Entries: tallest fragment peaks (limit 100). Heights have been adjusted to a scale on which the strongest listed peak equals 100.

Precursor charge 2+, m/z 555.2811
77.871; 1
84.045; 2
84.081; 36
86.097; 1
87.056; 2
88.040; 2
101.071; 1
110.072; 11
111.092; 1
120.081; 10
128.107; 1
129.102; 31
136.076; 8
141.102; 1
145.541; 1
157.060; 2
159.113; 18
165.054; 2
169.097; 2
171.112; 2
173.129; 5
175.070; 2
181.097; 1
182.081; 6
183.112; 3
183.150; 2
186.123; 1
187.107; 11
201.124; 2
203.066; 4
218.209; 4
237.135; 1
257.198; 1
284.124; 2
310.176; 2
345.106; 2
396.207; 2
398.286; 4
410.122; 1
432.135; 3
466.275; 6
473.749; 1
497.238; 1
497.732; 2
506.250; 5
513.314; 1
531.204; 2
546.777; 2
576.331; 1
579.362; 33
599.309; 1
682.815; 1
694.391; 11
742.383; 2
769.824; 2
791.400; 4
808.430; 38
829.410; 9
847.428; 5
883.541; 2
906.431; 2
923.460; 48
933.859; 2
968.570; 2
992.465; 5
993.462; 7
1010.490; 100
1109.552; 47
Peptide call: VSDNDIRKY 99%
Formula: C47H76N14O17
Theoretical neutral mass: 1108.5513 Da
Error: -3.3 ppm
Share of listed intensity explained: 76%
Bond coverage: 8 of 8
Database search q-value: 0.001
Species: Homo sapiens
Residues whose order the peaks leave open: none
Annotated peaks:
84.081 immonium K-NH3
86.097 immonium L/I
87.056 immonium N
88.040 immonium D
136.076 immonium Y
159.113 a2
169.097 b2-H2O
175.070 internal SD-CO
182.081 y1
187.107 b2
203.066 internal SD
284.124 b3-H2O
310.176 y2
345.106 internal DND
396.207 y6-NH3 2+
398.286 internal IRK
432.135 internal SDND
466.275 y3
497.238 y8-NH3 2+
513.314 internal DIRK
531.204 b5
579.362 y4
694.391 y5
791.400 y6-NH3
808.430 y6
906.431 y7-NH3
923.460 y7
993.462 y8-NH3
1010.490 y8
1109.552 precursor

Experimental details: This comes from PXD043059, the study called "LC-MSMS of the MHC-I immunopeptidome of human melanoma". Species: Homo sapiens. Recorded for this sample: extract: MHC class I immunoprecipitated peptides. Prep note: protease digestion skipped. MS used: orbitrap.